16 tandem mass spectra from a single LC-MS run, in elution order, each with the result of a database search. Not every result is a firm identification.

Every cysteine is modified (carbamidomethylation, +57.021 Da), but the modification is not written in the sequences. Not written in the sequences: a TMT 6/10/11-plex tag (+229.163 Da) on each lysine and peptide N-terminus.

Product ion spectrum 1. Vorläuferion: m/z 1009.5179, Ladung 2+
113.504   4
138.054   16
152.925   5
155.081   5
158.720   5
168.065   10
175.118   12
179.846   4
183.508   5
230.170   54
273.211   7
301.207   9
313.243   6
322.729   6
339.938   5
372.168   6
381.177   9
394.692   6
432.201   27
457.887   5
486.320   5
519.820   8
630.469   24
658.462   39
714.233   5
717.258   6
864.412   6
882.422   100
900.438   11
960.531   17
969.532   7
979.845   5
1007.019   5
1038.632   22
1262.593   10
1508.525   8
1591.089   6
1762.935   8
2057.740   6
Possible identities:
- AKPPADPAAAAS(+79.97)PCR [highly likely]
Intensity explained: 65%; Bonds covered: 5 of 14; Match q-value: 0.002; Taxon: Homo sapiens; Order not fixed by the main ion series: P3-D6, P7-S12, P13-C14
Matched peaks:
y1	175.118
tag ion	230.170
a1	273.211
b1	301.207
int. PPAD	381.177
y3	432.201
a2	630.469
b2	658.462
y9-H3PO4	882.422
precursor-H3PO4(2+)	960.531
b6	1038.632
y13-H3PO4	1262.593

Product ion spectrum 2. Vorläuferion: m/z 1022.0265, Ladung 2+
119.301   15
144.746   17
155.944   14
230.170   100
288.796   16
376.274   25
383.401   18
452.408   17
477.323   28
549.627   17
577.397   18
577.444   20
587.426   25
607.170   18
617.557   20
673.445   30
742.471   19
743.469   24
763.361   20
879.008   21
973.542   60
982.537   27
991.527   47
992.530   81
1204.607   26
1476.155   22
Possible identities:
- KCEDPDS(+79.97)PVTK [almost certain]
Intensity explained: 37%; Bonds covered: 5 of 10; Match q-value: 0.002; Taxon: Homo sapiens; Order not fixed by the main ion series: C2-D4, P5-S7, P8-V9
Matched peaks:
tag ion	230.170
y1	376.274
y2	477.323
b1	587.426
y4	673.445
y5-H3PO4	742.471
b4	991.527

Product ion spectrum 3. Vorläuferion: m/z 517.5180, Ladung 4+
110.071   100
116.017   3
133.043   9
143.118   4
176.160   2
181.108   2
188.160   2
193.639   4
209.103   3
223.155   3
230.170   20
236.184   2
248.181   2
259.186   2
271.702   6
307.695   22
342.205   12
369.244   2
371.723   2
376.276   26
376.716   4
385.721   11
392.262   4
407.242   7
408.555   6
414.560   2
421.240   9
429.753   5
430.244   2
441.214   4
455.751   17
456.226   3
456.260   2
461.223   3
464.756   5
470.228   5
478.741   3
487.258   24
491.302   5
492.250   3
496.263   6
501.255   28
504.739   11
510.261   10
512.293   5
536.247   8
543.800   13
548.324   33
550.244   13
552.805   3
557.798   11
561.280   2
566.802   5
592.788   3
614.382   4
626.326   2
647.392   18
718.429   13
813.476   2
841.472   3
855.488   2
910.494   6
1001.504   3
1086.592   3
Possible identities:
- RLDS(+79.97)SACLHAVGDK [highly likely]
Intensity explained: 65%; Bonds covered: 10 of 13; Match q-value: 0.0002; Taxon: Homo sapiens; Order not fixed by the main ion series: L2-D3, S4-A6
Matched peaks:
immonium H	110.071
immonium C(cam)	133.043
int. HA-CO	181.108
b1(2+)	193.639
int. HA	209.103
tag ion	230.170
b3(2+)	307.695
b4-H3PO4(2+)	342.205
y1	376.276
b5-H3PO4(2+)	385.721
b6-H3PO4(2+)	421.240
b6-H2O(2+)	461.223
b6(2+)	470.228
y2	491.302
b7-H3PO4(2+)	501.255
y3	548.324
b7(2+)	550.244
b8-H3PO4(2+)	557.798
b3	614.382
b9-H3PO4(2+)	626.326
y4	647.392
y5	718.429
b6-H3PO4	841.472
y6	855.488
b7-H3PO4	1001.504

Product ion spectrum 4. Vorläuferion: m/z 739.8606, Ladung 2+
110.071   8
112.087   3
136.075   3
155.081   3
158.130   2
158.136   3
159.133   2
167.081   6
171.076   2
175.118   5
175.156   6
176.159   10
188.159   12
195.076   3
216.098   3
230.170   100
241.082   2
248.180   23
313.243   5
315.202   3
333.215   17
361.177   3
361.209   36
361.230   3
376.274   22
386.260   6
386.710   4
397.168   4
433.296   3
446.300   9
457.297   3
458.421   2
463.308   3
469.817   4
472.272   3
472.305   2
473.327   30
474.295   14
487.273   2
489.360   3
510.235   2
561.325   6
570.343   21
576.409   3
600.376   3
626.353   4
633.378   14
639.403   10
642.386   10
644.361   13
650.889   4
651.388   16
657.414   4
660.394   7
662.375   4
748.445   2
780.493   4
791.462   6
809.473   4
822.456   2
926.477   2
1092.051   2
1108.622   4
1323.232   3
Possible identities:
- MIST(+79.97)PS(+79.97)PK [almost certain]
Intensity explained: 49%; Bonds covered: 5 of 7; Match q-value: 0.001; Taxon: Homo sapiens; Order not fixed by the main ion series: T4-S6
Matched peaks:
tag ion	230.170
a1	333.215
b1	361.209
y1	376.274
a2	446.300
y2	473.327
b2	474.295
b3	561.325
y4-H3PO4	639.403
b4-H3PO4	644.361

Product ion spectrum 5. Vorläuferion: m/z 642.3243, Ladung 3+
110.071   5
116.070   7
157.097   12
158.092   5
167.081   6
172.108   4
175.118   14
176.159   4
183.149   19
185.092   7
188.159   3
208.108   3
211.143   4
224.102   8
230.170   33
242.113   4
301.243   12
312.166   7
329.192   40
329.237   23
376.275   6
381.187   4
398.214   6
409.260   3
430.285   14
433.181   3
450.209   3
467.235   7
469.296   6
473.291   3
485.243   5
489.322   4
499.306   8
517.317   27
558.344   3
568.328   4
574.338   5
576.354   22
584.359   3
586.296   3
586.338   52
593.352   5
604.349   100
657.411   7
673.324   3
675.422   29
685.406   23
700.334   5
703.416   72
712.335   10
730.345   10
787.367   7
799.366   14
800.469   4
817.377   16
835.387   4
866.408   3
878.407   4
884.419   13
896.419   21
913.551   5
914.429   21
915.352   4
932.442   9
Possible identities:
- VTSSVPLPSGSTSS(+79.97)PGR [highly likely]
Intensity explained: 78%; Bonds covered: 10 of 16; Taxon: Homo sapiens; Order not fixed by the main ion series: S9-S14, P15-G16
Matched peaks:
int. PS-CO	157.097
y1-NH3	158.092
int. PS-H2O	167.081
y1	175.118
int. PL-CO	183.149
int. PS	185.092
int. PL	211.143
int. PSG-H2O	224.102
tag ion	230.170
int. PSG	242.113
a1	301.243
y3-NH3	312.166
y3	329.192
b1	329.237
y4-H3PO4	398.214
b2	430.285
y5-H3PO4	485.243
a3	489.322
b3-H2O	499.306
b3	517.317
a4	576.354
y6-H3PO4	586.296
b4-H2O	586.338
b4	604.349
y7-H3PO4	673.324
a5	675.422
b5-H2O	685.406
b5	703.416
y8-H3PO4	730.345
b6	800.469
y9-H3PO4	817.377
b7	913.551
y10-H3PO4	914.429
y9	915.352

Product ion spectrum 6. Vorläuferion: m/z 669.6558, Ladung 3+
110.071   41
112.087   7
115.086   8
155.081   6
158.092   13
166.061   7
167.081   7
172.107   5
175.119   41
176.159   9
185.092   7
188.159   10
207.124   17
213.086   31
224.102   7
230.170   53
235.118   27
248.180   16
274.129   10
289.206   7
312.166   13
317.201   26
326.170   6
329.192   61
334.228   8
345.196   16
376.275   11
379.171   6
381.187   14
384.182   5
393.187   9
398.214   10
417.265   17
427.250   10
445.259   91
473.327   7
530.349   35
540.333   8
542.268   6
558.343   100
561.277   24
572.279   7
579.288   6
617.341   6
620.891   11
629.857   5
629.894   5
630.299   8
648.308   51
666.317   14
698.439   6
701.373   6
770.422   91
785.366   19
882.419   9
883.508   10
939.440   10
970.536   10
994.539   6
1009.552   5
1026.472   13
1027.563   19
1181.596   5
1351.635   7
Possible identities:
- SQLPDLSGPHSYS(+79.97)PGR [highly likely]
Intensity explained: 80%; Bonds covered: 9 of 15; Taxon: Homo sapiens; Order not fixed by the main ion series: P4-D5, P9-S13, P14-G15
Matched peaks:
immonium H	110.071
immonium R-NH3	112.087
int. GP	155.081
y1-NH3	158.092
y1	175.119
int. PD-CO	185.092
int. PH-CO	207.124
int. PD	213.086
tag ion	230.170
int. PH	235.118
a1	289.206
y3-NH3	312.166
b1	317.201
int. LPD	326.170
y3	329.192
int. SGPH	379.171
y7-H3PO4(2+)	393.187
y4-H3PO4	398.214
a2	417.265
b2-H2O	427.250
b2	445.259
a3	530.349
b3-H2O	540.333
b3	558.343
y5-H3PO4	561.277
y6-H3PO4	648.308
b5	770.422
y7-H3PO4	785.366
y8-H3PO4	882.419
b6	883.508
y9-H3PO4	939.440
b7	970.536
b8-H2O	1009.552
y10-H3PO4	1026.472
b8	1027.563
y13-H3PO4	1351.635

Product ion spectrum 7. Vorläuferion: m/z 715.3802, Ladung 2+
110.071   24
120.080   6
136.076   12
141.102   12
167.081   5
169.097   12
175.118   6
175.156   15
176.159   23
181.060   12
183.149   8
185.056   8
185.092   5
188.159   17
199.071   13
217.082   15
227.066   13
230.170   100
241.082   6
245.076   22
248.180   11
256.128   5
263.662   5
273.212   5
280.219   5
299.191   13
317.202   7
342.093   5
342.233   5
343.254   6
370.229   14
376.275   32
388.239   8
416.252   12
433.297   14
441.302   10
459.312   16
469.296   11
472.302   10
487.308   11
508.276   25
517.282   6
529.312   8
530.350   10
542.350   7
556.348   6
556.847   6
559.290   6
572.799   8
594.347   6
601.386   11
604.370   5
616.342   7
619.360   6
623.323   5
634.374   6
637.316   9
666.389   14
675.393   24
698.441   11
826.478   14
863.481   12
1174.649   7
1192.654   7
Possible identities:
- S(+79.97)AVFPGEGK [highly likely]
Intensity explained: 27%; Bonds covered: 4 of 8; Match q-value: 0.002; Taxon: Homo sapiens; Order not fixed by the main ion series: S1-V3, F4-P5, G6-E7
Matched peaks:
immonium F	120.080
tag ion	230.170
b2-H3PO4	370.229
y1	376.275
y2	433.297
b3-H3PO4	469.296
y4	619.360
precursor-H3PO4(2+)	666.389
y6	863.481

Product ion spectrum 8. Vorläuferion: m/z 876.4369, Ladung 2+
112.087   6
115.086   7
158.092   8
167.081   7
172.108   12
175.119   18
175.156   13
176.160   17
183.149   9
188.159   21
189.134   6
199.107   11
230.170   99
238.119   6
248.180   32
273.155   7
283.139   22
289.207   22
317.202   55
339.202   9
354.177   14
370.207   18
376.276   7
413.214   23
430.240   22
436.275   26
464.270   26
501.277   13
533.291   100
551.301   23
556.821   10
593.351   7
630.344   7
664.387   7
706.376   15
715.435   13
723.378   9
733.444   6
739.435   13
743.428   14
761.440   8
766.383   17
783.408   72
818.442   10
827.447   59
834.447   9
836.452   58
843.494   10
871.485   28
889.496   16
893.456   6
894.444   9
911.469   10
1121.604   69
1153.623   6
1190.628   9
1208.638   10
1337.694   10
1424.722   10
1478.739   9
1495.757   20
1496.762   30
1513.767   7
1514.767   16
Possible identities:
- SFS(+79.97)PLQPGQAPTGR [almost certain]
Intensity explained: 62%; Bonds covered: 8 of 13; Taxon: Homo sapiens; Order not fixed by the main ion series: P4-L5, P7-Q9, P11-G13
Matched peaks:
immonium R-NH3	112.087
y1-NH3	158.092
y1	175.119
int. PT	199.107
tag ion	230.170
int. QPG	283.139
a1	289.207
b1	317.202
int. PLQ	339.202
int. PGQA	354.177
y4-NH3	413.214
y4	430.240
a2	436.275
b2	464.270
y5	501.277
b3-H3PO4	533.291
b4-H3PO4	630.344
b5-H3PO4	743.428
y8-NH3	766.383
y8	783.408
precursor-H3PO4(2+)	827.447
b6-H3PO4	871.485
y9-H2O	893.456
y9-NH3	894.444
y9	911.469
y11	1121.604
b9-H3PO4	1153.623
y12-H3PO4	1190.628
y13-H3PO4	1337.694

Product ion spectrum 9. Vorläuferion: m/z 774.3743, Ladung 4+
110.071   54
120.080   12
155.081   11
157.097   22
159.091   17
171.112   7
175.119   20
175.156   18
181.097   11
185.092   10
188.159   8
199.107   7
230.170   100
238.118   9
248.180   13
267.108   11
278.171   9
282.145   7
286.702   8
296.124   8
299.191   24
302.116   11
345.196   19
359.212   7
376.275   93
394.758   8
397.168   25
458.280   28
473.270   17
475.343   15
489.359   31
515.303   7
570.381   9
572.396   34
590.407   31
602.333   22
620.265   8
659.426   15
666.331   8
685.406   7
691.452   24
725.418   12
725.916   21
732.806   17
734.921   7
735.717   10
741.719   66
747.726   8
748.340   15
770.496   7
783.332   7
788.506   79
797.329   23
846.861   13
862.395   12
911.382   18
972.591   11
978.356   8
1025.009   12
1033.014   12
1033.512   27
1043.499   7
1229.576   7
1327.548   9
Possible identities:
- S(+79.97)PGSGSQSSGWHEVEPGM(+15.99)PSPTTLK [almost certain]
Intensity explained: 61%; Bonds covered: 12 of 24; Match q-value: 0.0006; Taxon: Homo sapiens; Order not fixed by the main ion series: P2-W11, P16-M18, P19-S20
Matched peaks:
immonium H	110.071
int. PG	155.081
int. PS-CO	157.097
immonium W	159.091
int. PT-CO	171.112
int. PT-H2O	181.097
int. PS	185.092
int. PT	199.107
tag ion	230.170
int. HE	267.108
int. PSP	282.145
y3-H2O(2+)	286.702
int. PGM(+15.99)	302.116
y1	376.275
y5(2+)	394.758
b1	397.168
y2	489.359
y3-H2O	572.396
y3	590.407
b4-H2O	620.265
y4	691.452
b12(2+)	732.806
b13-H3PO4(2+)	748.340
y5-H2O	770.496
y5	788.506
b13(2+)	797.329
b14(2+)	846.861
b15-H3PO4(2+)	862.395
b15(2+)	911.382
y7	972.591
b10-H3PO4	1043.499
b11-H3PO4	1229.576
b11	1327.548

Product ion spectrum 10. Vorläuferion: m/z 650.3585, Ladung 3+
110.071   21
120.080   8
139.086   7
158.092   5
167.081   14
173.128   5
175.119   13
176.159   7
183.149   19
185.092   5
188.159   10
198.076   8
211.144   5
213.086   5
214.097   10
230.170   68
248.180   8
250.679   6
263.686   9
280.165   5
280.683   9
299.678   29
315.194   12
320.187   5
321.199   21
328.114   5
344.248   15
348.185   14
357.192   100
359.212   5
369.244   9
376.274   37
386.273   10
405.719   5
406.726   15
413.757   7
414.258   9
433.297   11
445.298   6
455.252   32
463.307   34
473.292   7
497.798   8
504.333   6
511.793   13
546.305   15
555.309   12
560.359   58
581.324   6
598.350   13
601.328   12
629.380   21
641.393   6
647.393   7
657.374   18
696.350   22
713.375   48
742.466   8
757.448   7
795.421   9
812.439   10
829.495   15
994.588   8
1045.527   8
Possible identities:
- RPDDVPLSLS(+79.97)PSK [highly likely]
- RPDDVPLS(+79.97)LSPSK [less likely]
The peaks do not settle the modification site.
Intensity explained: 69%; Bonds covered: 10 of 12; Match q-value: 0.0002; Taxon: Homo sapiens; Order not fixed by the main ion series: P2-D3, L9-S10
Matched peaks (top candidate):
int. PS-H2O	167.081
int. PL-CO	183.149
int. PS	185.092
int. PL	211.144
int. PD	213.086
tag ion	230.170
y3(2+)	280.683
b3(2+)	299.678
y4-H3PO4(2+)	315.194
int. PDD	328.114
b4-H2O(2+)	348.185
b4(2+)	357.192
y1	376.274
b1	386.273
b5(2+)	406.726
y2-H2O	445.298
b6(2+)	455.252
y2	463.307
b7(2+)	511.793
b8-H2O(2+)	546.305
b8(2+)	555.309
y3	560.359
b3-NH3	581.324
b3	598.350
y4-H3PO4	629.380
b4-NH3	696.350
b4	713.375
y5-H3PO4	742.466
b5-NH3	795.421
b5	812.439
y6-H3PO4	829.495

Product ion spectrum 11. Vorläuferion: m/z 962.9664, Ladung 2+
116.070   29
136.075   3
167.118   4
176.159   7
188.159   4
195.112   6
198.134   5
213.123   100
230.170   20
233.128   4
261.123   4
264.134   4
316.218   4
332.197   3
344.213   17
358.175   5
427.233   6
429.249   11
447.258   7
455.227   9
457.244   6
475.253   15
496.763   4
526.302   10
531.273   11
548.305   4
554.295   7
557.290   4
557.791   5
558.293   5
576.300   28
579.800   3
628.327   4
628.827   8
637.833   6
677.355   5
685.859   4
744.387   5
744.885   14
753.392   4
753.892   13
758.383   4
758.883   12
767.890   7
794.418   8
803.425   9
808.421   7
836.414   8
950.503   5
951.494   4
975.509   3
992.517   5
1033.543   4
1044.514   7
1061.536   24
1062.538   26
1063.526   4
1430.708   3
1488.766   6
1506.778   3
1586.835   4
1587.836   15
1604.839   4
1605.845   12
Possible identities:
- NMTPYRS(+79.97)PPPYVPP [almost certain]
Intensity explained: 61%; Bonds covered: 7 of 13; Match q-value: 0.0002; Taxon: Homo sapiens; Order not fixed by the main ion series: P4-Y5, S7-V12
Matched peaks:
y1	116.070
immonium Y	136.075
y2-H2O	195.112
y2	213.123
tag ion	230.170
int. PY-CO	233.128
int. PY	261.123
a1	316.218
b1	344.213
int. PPY	358.175
a2	447.258
int. PPPY	455.227
b2-H2O	457.244
b2	475.253
b7-H3PO4(2+)	531.273
a3	548.305
int. PPPYV	554.295
b3-H2O	558.293
b3	576.300
b8-H3PO4(2+)	579.800
b9-H3PO4(2+)	628.327
b11-H3PO4(2+)	758.383
a5	808.421
b5	836.414
b6	992.517
b7-H3PO4	1061.536
b7-H3PO4+i	1062.538

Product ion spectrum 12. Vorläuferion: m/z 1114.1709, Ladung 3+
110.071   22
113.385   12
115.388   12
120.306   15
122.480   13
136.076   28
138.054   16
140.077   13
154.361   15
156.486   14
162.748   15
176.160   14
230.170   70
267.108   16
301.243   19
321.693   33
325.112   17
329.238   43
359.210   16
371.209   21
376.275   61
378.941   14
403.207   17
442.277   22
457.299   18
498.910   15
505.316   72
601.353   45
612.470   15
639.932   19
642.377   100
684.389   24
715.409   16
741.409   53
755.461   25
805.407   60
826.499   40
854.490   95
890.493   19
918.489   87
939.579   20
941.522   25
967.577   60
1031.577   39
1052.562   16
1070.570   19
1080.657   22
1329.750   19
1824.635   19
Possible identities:
- VQSGM(+15.99)GLILQGYES(+79.97)GS(+79.97)EEEGEIHEK [about even]
- VQSGM(+15.99)GLILQGY(+79.97)ES(+79.97)GSEEEGEIHEK [less likely]
- VQSGM(+15.99)GLILQGY(+79.97)ESGS(+79.97)EEEGEIHEK [less likely]
The peaks do not settle the modification site.
Taxon: Homo sapiens
Matched peaks (top candidate):
immonium H	110.071
immonium Y	136.076
tag ion	230.170
int. HE	267.108
a1	301.243
y3(2+)	321.693
b1	329.238
y1	376.275
b2	457.299
y2	505.316
b4	601.353
y3	642.377
b5-CH4SO	684.389
b6-CH4SO	741.409
y4	755.461
b6	805.407
b7-CH4SO	854.490
a7	890.493
b7	918.489
y6	941.522
b8-CH4SO	967.577
b8	1031.577
y7-H2O	1052.562
y7	1070.570
b9-CH4SO	1080.657
b11	1329.750

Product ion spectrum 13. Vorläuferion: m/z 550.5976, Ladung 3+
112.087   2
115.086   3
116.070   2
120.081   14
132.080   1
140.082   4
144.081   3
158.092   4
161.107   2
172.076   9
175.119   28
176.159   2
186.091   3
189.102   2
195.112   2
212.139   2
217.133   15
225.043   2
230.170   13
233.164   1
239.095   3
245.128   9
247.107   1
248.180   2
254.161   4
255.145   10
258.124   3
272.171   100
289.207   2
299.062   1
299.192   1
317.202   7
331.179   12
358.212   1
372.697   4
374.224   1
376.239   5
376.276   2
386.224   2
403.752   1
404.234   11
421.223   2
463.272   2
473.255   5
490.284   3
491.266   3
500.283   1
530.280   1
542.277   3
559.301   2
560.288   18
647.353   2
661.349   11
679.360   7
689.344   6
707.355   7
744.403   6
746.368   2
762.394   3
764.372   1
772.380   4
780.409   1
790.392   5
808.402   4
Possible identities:
- SSSSFT(+79.97)PFIDPR [about even]
- SSSS(+79.97)FTPFIDPR [about even]
The peaks do not settle the modification site.
Taxon: Homo sapiens
Matched peaks (top candidate):
immonium R-NH3	112.087
immonium F	120.081
y1-NH3	158.092
y1	175.119
int. PF-CO	217.133
tag ion	230.170
int. PF	245.128
y2-H2O	254.161
y2-NH3	255.145
y2	272.171
a1	289.207
b1	317.202
int. PFI	358.212
a2	376.239
b2-H2O	386.224
b2	404.234
a3	463.272
b3-H2O	473.255
b3	491.266
y4	500.283
b4-H2O	560.288
y5	647.353
b5-H2O	707.355
y6	744.403
b6-H3PO4	808.402

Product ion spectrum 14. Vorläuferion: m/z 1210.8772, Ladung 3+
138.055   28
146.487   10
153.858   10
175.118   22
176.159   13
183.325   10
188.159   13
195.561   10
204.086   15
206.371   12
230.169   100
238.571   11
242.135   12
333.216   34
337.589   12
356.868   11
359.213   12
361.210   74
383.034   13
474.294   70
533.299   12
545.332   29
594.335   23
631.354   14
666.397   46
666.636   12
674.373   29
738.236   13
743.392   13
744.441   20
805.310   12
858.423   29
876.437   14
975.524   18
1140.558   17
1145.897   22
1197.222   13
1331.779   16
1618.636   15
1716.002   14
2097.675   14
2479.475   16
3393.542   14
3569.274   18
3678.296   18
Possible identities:
- MLAESDES(+79.97)GDEESVS(+79.97)QTDKTELQNTLR [less likely]
- MLAESDES(+79.97)GDEES(+79.97)VSQTDKTELQNTLR [less likely]
- MLAESDES(+79.97)GDEESVSQT(+79.97)DKTELQNTLR [less likely]
- MLAESDESGDEES(+79.97)VS(+79.97)QTDKTELQNTLR [less likely]
The peaks do not settle the modification site.
Matched peaks (top candidate):
y1	175.118
tag ion	230.169
a1	333.216
b1	361.210
b2	474.294
b3	545.332
y5	631.354
y9(2+)	666.397
b4	674.373
b5-H2O	743.392
y6	744.441
b6-H2O	858.423
b6	876.437
y9	1331.779

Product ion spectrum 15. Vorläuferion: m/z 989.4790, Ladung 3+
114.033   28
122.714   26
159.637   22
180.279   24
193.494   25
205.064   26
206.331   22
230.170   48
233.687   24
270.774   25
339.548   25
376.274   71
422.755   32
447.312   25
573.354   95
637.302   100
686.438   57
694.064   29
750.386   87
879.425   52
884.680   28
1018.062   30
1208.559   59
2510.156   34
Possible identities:
- DYEIESQNPLAS(+79.97)PTNTLLGS(+79.97)AK [more likely than not]
- DYEIESQNPLASPTNT(+79.97)LLGS(+79.97)AK [less likely]
- DYEIESQNPLASPT(+79.97)NTLLGS(+79.97)AK [less likely]
The peaks do not settle the modification site.
Taxon: Homo sapiens
Matched peaks (top candidate):
tag ion	230.170
y1	376.274
y2	447.312
y4-H3PO4	573.354
b3	637.302
y5-H3PO4	686.438
b4	750.386
b5	879.425
b8	1208.559

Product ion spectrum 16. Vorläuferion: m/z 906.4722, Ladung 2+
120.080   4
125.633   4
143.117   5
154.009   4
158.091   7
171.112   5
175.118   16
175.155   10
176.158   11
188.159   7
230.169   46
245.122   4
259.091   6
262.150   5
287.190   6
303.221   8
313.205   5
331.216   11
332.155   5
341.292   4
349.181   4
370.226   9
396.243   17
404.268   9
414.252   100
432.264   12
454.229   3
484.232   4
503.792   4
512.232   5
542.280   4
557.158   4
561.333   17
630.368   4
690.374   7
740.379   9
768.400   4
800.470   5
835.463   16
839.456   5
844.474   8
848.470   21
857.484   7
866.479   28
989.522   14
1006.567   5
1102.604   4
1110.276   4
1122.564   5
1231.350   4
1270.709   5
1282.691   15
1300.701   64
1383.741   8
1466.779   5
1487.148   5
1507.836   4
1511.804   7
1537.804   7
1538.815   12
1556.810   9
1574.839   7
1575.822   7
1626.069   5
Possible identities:
- TT(+79.97)PTLGLEEVLSSR [highly likely]
- TTPT(+79.97)LGLEEVLSSR [less likely]
The peaks do not settle the modification site.
Intensity explained: 55%; Bonds covered: 9 of 13; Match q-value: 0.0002; Taxon: Homo sapiens; Order not fixed by the main ion series: P3-T4, G6-E8, V10-L11
Matched peaks (top candidate):
int. LG-CO	143.117
y1-NH3	158.091
int. LG	171.112
y1	175.118
tag ion	230.169
y2-NH3	245.122
int. EE	259.091
y2	262.150
a1	303.221
b1	331.216
y3-NH3	332.155
y3	349.181
b2-H3PO4	414.252
a2	484.232
b2	512.232
y5	561.333
y6	690.374
precursor-H3PO4(2+)	857.484
y9	989.522
y10	1102.604
b8	1122.564
y12-H2O	1282.691
y12	1300.701
y13-H3PO4	1383.741

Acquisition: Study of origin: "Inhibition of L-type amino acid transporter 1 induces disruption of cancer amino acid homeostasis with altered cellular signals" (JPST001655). Sample: Homo sapiens. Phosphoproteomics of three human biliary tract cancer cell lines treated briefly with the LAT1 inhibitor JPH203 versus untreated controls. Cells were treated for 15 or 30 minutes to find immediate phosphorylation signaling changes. Sample conditions: material: biliary tract cancer cells; strain: KKU-100; time: 30 min; extract: Fe(III)-IMAC phosphopeptide enrichment. The digesting enzyme was trypsin. What were the spectra measured on? Q Exactive.